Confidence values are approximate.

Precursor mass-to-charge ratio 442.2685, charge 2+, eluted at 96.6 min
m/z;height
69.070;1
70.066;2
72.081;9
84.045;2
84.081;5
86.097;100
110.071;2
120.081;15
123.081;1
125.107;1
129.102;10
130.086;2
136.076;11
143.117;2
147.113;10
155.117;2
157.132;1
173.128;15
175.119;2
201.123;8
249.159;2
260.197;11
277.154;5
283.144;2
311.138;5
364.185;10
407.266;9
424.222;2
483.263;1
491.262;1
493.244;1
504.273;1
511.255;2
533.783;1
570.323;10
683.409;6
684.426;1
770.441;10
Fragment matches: {"y(1)": 147.113, "y(2)": 260.197, "y(3)": 407.266, "y(4)": 570.323, "y(5)": 683.409, "y(6)": 770.441, "b(2)": 201.123, "y(1)-H2O": 129.102, "y(1)-NH3": 130.086, "y(4)-NH3 2+": 277.154, "a(2)": 173.128, "YF-CO internal": 283.144, "YF internal": 311.138, "SIY internal": 364.185, "IYF internal": 424.222, "SIYF internal": 511.255, "K-NH3 immonium": 84.081, "L/I immonium": 86.097, "F immonium": 120.081, "Y immonium": 136.076}
Possible peptides: {"LSIYFLK": 0.99}
Modifications: none; Intensity explained: 88%; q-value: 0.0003; From protein: UPF0669 protein C6orf120 homolog,UPF0669 protein v1g209471 (MEDL_52974, A0A8S3U9Q9); Residues whose order the peaks leave open: none

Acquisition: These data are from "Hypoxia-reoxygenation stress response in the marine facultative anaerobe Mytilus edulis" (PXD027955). The sample was prepared from Mytilus edulis. Conditions of this sample: material: digestive gland mitochondria; extract: phosphoprotein enrichment; treatment: hypoxia-reoxygenation (10 min anoxia, 15 min reoxygenation). Proteolytic enzyme: trypsin. Which instrument? Q Exactive.